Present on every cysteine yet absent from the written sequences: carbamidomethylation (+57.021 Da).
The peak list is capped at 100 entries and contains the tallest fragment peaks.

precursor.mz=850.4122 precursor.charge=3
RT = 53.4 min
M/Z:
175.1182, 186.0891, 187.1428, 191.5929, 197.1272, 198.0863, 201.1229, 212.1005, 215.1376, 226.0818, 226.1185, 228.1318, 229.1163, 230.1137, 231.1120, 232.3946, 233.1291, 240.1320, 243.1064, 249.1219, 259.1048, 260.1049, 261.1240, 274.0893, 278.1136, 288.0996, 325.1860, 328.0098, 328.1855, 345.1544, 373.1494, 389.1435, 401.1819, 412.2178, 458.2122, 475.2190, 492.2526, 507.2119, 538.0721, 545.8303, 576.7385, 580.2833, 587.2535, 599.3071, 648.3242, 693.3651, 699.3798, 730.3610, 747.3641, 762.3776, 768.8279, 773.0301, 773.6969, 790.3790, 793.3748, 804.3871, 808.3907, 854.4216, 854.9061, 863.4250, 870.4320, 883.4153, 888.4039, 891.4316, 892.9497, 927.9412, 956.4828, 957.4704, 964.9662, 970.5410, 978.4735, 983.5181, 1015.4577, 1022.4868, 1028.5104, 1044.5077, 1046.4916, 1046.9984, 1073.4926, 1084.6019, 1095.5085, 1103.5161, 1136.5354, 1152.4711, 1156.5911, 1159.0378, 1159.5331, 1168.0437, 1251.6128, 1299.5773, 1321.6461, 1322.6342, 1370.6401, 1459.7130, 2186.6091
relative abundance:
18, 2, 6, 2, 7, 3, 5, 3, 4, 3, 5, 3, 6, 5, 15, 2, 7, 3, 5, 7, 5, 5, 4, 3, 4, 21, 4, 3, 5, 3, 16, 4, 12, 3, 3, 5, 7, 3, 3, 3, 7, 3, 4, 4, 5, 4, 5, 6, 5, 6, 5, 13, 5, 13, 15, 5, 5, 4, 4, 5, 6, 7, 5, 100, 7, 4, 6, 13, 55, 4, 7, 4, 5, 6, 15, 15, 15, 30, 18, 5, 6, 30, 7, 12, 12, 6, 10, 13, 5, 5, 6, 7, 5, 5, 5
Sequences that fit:
1) ITQNYFPVGTVVEYECRPGYR at M+1 [65%]
2) ITQ[+0.9840]NYFPVGTVVEYECRPGYR [15%]
3) ITQN[+0.9840]YFPVGTVVEYECRPGYR [5%]
Precursor neutral mass: 2548.215 Da (M+1 peak)
Peak labels for the first candidate:
175.1182,y1 +R
492.2526,y4 +PGY
808.3907,y6 +CR
793.3748,y13^2+
891.4316,y15^2+ +PV
964.9662,y16^2+ +F
1046.4916,y17^2+ +Y
1103.5161,y18^2+ +N
215.1376,b2 +IT
1159.0378,y19-NH3^2+
197.1272,b2-H2O
325.1860,b3-H2O
187.1428,a2
328.1855,internal VVE
1046.9984,y17^2+ isotope
1159.5331,y19-NH3^2+ isotope

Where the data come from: The sample was taken from Homo sapiens. The method of fragmentation was HCD.